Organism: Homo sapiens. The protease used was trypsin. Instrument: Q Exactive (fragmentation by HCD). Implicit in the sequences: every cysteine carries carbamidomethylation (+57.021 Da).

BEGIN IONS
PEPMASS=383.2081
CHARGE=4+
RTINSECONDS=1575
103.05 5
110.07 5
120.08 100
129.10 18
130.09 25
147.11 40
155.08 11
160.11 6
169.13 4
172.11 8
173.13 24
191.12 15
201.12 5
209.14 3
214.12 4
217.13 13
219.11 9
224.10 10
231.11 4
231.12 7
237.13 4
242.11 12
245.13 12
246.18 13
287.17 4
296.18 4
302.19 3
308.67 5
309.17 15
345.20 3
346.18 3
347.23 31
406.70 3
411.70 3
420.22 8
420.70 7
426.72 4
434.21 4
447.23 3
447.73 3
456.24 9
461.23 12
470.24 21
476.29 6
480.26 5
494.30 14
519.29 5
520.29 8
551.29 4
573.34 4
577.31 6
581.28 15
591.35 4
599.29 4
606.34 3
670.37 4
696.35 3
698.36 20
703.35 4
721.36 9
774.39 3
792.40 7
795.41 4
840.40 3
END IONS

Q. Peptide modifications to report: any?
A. Negative.

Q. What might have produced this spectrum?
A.
  FADKHVPGSPFTVK [0.99]

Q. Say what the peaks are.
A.
m/z 110.07: Imm-H
m/z 120.08: Imm-F
m/z 129.10: y1-H2O
m/z 130.09: y1-NH3
m/z 147.11: y1
m/z 155.08: int. PG
m/z 173.13: int. TV-CO
m/z 191.12: a2
m/z 201.12: int. TV
m/z 209.14: int. HV-CO
m/z 217.13: int. PF-CO
m/z 219.11: b2
m/z 224.10: int. PGS-H2O
m/z 237.13: int. HV
m/z 242.11: int. PGS
m/z 245.13: int. PF
m/z 246.18: y2
m/z 287.17: y5-H2O^2
m/z 296.18: y5^2
m/z 346.18: b10^3
m/z 347.23: y3
m/z 426.72: b8^2
m/z 461.23: b9-H2O^2
m/z 470.24: b9^2
m/z 476.29: y4-H2O
m/z 480.26: int. DKHV
m/z 494.30: y4
m/z 573.34: y5-H2O
m/z 581.28: b5-H2O
m/z 591.35: y5
m/z 599.29: b5
m/z 670.37: a6
m/z 698.36: b6
m/z 795.41: b7

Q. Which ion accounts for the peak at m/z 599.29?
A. At m/z 599.29 the ion is b5, which denotes the first 5 residues (FADKH), charge 1+.

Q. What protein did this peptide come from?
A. Filamin-C (FLNC, Q14315), residues 2114 to 2127.